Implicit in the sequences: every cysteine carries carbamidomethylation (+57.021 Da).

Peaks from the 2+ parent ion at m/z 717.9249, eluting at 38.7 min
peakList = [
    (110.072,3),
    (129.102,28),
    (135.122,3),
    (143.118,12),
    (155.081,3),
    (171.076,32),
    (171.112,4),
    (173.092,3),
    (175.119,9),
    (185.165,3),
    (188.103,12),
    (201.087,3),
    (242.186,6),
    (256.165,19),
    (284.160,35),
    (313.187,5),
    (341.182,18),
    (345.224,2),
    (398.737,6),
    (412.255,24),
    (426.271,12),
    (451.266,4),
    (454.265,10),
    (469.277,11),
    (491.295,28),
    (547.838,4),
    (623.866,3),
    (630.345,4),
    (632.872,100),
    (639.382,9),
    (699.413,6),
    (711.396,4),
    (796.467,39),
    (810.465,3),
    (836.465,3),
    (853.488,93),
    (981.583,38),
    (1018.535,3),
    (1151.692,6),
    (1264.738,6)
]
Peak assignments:
143.118 a2
155.081 internal-GP
171.076 internal-P[Oxidation]G
171.112 b2
175.119 y1
242.186 internal-IK
256.165 a3
284.160 b3
313.187 a4
341.182 b4
345.224 y3
398.737 y8(2+)
412.255 internal-P[Oxidation]GIK
426.271 a5
454.265 b5
469.277 internal-P[Oxidation]GIKG
491.295 y10(2+)
547.838 y11(2+)
632.872 y13(2+)
639.382 b7
699.413 y7
796.467 y8
836.465 y9-NH3
853.488 y9
981.583 y10
1151.692 y12
1264.738 y13
Ranking:
* GLP[Oxidation]GIKGPP[Oxidation]GALGLR, favoured, 75%
Neutral mass: 1433.835 Da

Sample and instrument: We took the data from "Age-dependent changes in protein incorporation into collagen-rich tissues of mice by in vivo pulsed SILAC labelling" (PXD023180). Sample from Mus musculus. For digestion, trypsin was used. Ions fragmented via HCD.